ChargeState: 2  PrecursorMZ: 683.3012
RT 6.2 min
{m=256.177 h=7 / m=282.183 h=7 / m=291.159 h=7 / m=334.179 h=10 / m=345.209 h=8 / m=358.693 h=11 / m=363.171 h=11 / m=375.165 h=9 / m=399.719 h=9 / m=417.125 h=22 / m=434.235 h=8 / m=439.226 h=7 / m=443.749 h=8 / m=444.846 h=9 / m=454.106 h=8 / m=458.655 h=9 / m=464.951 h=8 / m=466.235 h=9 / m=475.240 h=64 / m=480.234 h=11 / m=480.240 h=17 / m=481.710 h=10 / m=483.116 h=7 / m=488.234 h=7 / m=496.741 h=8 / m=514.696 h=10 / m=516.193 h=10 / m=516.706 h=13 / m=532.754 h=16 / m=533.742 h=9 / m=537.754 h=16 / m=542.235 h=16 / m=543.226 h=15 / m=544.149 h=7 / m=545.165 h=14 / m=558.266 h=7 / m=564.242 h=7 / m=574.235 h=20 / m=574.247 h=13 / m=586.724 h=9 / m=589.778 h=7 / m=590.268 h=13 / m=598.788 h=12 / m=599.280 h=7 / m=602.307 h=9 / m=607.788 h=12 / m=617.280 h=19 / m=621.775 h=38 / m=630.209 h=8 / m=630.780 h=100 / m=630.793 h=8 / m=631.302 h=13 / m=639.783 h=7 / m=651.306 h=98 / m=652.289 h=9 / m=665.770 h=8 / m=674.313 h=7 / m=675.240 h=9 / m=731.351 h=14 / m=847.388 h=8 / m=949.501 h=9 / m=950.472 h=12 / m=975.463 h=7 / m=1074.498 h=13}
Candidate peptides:
- GEDDPDRSM[Oxidation]KLS	strong
Formula: C53H88N16O24S; Share of listed intensity explained: 34%; Backbone bonds with an ion: 5 of 11; Organism: Mus musculus; Observed mass: 1364.588 Da
Peak annotations: int SM[Oxidation]K (363.171), b4 (417.125), y8-H2O++ (466.235), y8++ (475.240), y9++ (532.754), y10-CH4SO++ (558.266), b10++ (574.235), y10++ (590.268), b11-H2O++ (621.775), b11++ (630.780), int PDRSM[Oxidation]K (731.351)

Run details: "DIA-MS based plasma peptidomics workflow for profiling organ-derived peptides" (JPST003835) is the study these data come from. The origin of the sample is Mus musculus. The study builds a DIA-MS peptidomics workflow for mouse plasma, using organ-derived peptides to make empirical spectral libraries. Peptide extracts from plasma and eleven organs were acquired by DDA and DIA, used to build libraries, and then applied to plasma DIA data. The peptides were analyzed without enzymatic digestion. Recorded on timsTOF HT.